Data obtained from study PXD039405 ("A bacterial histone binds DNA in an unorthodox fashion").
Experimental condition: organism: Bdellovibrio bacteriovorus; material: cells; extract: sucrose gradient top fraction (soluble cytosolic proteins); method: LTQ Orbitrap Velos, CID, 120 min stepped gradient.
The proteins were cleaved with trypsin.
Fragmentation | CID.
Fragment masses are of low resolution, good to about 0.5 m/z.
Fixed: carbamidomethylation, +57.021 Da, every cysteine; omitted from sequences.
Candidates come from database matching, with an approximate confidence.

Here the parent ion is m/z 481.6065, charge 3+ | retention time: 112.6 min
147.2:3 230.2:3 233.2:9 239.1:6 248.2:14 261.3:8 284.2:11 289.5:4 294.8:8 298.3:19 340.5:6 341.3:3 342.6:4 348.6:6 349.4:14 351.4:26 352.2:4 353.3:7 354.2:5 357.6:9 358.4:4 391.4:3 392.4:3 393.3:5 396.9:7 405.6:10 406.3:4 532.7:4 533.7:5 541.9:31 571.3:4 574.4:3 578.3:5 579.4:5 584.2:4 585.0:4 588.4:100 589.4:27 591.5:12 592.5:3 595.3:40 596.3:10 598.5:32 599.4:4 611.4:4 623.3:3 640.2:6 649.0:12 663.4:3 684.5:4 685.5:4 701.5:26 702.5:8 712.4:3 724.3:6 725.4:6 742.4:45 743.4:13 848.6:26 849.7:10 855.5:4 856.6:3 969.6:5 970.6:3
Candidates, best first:
1. THNLEFINILTK (99%)
Share of listed intensity explained: 70%
Cleavages seen: 9 of 11
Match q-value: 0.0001
Protein match: Valine--tRNA ligase (valS, Q6MQK8)
Location: 291-302
Taxon: Bdellovibrio bacteriovorus
Neutral mass: 1441.798 Da
Peak annotations: 147.2: y1, 230.2: y2-H2O, 239.1: b2, 248.2: y2, 298.3: b5++, 351.4: y6++, 353.3: b3, 541.9: b9++, 578.3: b5-NH3, 588.4: y5, 589.4: y5 iso1, 595.3: b5, 596.3: b5 iso1, 598.5: b10++, 649.0: b11++, 684.5: y6-NH3, 701.5: y6, 702.5: y6 iso1, 724.3: b6-H2O, 742.4: b6, 743.4: b6 iso1, 848.6: y7, 849.7: y7 iso1, 855.5: b7, 969.6: b8, 970.6: b8 iso1